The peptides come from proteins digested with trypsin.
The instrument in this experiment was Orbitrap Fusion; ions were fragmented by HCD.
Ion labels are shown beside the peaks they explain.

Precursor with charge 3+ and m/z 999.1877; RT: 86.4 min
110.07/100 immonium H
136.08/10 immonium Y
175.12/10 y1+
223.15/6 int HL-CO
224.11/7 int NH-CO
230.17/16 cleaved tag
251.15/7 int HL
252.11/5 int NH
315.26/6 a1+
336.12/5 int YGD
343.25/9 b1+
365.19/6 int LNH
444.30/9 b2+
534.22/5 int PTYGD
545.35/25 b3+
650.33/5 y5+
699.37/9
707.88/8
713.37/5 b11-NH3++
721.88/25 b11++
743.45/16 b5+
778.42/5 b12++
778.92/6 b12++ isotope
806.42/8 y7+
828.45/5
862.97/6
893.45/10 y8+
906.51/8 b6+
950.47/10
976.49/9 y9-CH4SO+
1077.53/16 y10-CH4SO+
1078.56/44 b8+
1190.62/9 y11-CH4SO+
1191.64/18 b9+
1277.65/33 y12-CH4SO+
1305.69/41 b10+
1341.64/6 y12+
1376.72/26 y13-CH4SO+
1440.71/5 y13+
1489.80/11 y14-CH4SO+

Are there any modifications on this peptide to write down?
Yes, it bears a TMT 6/10/11-plex tag on the N-terminus, oxidation on M17 and carbamidomethylation on C23.

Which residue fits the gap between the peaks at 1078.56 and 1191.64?
Peak-to-peak difference 113.08; matches leucine or isoleucine (L/I), residue mass 113.08.

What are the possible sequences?
(tmt)-LTTPTYGDLNHLVSLTM(ox)SGVTTC(cam)LR (prob. 99%)